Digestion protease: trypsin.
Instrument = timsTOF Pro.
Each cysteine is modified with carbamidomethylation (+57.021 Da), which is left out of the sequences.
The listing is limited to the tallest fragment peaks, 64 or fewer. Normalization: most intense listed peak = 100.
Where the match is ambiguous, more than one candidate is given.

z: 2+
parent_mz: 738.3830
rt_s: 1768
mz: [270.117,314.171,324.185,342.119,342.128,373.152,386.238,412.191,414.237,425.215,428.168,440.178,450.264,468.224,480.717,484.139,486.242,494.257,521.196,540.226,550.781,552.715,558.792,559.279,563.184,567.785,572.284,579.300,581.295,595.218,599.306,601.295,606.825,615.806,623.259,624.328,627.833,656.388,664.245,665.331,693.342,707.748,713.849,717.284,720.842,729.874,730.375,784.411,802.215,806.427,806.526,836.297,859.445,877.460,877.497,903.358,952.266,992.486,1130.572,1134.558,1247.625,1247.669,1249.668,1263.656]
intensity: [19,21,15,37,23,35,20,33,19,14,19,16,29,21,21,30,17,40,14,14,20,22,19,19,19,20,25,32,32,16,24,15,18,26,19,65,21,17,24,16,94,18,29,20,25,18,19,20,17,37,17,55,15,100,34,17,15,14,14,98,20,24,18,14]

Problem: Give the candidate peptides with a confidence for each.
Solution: EVIEQALNETTTK (confidence 0.99)

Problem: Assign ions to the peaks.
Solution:
- y4, 450.264
- y9-18^2, 494.257
- y10-17^2, 559.279
- y10^2, 567.785
- y5, 579.300
- b5-18, 581.295
- b5, 599.306
- y11-17^2, 615.806
- y11^2, 624.328
- y6, 693.342
- p-17^2, 729.874
- p-17^2 M+1, 730.375
- y7, 806.427
- y8-18, 859.445
- y8, 877.460
- y10, 1134.558
- y11, 1247.669